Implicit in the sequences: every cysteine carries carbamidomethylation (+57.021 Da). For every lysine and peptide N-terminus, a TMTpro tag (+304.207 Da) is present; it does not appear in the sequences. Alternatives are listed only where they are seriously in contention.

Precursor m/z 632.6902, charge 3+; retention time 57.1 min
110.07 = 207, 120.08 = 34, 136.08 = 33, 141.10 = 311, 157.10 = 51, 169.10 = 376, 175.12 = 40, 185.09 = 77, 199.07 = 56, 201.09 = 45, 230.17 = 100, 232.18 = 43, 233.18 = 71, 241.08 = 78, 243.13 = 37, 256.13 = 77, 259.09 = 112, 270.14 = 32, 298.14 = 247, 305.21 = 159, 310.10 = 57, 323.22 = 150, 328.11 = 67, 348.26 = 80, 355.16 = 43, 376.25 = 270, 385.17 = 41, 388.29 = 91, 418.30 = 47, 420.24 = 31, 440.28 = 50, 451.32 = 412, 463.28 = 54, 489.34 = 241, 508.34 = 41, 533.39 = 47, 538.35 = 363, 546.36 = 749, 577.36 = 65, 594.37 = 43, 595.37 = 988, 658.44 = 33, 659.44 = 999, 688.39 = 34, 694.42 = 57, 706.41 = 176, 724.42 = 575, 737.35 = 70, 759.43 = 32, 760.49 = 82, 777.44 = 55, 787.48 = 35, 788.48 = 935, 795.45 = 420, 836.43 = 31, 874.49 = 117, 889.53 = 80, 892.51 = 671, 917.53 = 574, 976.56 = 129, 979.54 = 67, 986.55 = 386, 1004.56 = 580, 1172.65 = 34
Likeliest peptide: ALGLEESPAEGSK
Match confidence: very strong, 99%
Molecular formula: C70[13C]14H140N16[15N]4O28
Explained intensity: 87%
Bonds covered: 12 of 12
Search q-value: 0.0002
Measured neutral mass: 1895.049 Da
Order not fixed by the main ion series: none
Peak labels:
141.10  internal PA-CO
157.10  internal SP-CO
169.10  internal PA
185.09  internal SP
201.09  internal AE
241.08  internal EE-H2O
243.13  internal LE
256.13  internal SPA
259.09  internal EE
298.14  internal PAE
305.21  cleaved tag
348.26  a1
355.16  internal PAEG
376.25  b1
385.17  internal ESPA
451.32  y1
489.34  b2
538.35  y2
546.36  b3
577.36  y3-H2O
595.37  y3
659.44  b4
706.41  y4-H2O
724.42  y4
760.49  a5
777.44  y5-H2O
788.48  b5
795.45  y5
874.49  y6-H2O
889.53  a6
892.51  y6
917.53  b6
976.56  a7
979.54  y7
986.55  b7-H2O
1004.56  b7
1172.65  b9

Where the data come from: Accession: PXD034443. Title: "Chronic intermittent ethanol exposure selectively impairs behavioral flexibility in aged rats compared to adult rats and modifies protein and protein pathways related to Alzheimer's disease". organism=Rattus norvegicus. Sample details: material: hippocampus; time: aged (70 weeks old at start); tmt mix: ethanol gavage and water gavage rats; fraction: 21. Proteins were cut into peptides with trypsin. The mass spectrometer was Q Exactive HF.